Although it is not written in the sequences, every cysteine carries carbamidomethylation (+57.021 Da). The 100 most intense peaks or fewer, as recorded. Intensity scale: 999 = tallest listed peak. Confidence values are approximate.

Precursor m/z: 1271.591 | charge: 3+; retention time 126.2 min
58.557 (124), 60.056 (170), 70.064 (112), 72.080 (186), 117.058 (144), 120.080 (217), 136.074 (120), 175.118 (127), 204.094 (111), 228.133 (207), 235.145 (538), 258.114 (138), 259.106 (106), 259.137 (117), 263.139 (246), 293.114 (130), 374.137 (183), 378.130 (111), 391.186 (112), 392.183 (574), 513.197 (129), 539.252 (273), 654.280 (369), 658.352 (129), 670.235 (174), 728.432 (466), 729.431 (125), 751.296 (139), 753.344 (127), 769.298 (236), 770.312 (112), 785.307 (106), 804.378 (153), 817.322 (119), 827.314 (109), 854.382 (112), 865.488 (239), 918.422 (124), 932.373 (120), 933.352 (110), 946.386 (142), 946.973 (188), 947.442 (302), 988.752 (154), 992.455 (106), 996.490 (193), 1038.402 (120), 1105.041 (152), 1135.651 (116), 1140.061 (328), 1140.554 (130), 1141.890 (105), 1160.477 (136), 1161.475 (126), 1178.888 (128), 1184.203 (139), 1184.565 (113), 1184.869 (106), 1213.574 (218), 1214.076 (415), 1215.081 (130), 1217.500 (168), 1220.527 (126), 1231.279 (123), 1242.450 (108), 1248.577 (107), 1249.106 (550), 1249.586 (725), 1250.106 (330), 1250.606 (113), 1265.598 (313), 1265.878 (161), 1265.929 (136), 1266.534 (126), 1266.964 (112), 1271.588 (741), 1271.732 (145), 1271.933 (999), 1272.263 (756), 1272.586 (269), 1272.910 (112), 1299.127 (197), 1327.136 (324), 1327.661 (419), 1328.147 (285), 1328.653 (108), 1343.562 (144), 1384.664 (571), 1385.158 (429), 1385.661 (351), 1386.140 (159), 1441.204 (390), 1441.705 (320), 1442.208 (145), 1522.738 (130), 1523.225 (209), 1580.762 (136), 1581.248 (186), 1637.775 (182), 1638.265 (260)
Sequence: VYEFDDYLDGVAFATDVGEVAEEEFHHPEITIR
P(correct): 99%
Not ruled out: none
Mods: none | Elemental formula: C173H246N40O58 | Bond coverage: 17 of 32 | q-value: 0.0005 | Protein: Putative pterin-4-alpha-carbinolamine dehydratase (phhB, I3R6Z6) | Residues: 28-60 | Observed mass: 3811.751 Da
Matched peaks:
- immonium P, 70.064
- immonium V, 72.080
- immonium F, 120.080
- immonium Y, 136.074
- y1, 175.118
- internal-GVA, 228.133
- a2, 235.145
- b2, 263.139
- internal-YE, 293.114
- internal-FDD, 378.130
- b3, 392.183
- b4, 539.252
- b5, 654.280
- y6, 728.432
- y6 13C, 729.431
- b6-H2O, 751.296
- b6, 769.298
- y7, 865.488
- b7, 932.373
- y16++, 946.973
- y17++, 996.490
- y20++, 1140.061
- y20++ 13C, 1140.554
- b9, 1160.477
- b9 13C, 1161.475
- y21++, 1213.574
- y21++ 13C, 1214.076
- b10, 1217.500
- y22++, 1249.106
- precursor-H2O+++, 1265.598
- precursor-H2O+++ 13C, 1265.929
- precursor+++, 1271.588
- precursor+++ 13C, 1271.933
- precursor+++ 13C2, 1272.263
- y24++, 1327.136
- y25++, 1384.664
- y25++ 13C, 1385.158
- y25++ 13C2, 1385.661
- y26++, 1441.204
- y26++ 13C, 1441.705
- y26++ 13C2, 1442.208
- y27++, 1522.738
- y29++, 1637.775
- y29++ 13C, 1638.265

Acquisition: Sample species: Haloferax mediterranei ATCC 33500. Conditions of this sample: strain: R-4 (ATCC 33500); material: membrane fraction (detergent micelles); genotype: wild type; treatment: anaerobic with 50 mM nitrate (denitrifying); time: 6 days anaerobic incubation; medium: 20% salt water with 0.5% yeast extract; extract: Triton X-100 solubilised membrane proteins; method: reversed-phase peptide LC, positive ESI QTOF, Auto MS/MS. The proteins were cleaved with trypsin. Fragmentation type: CID.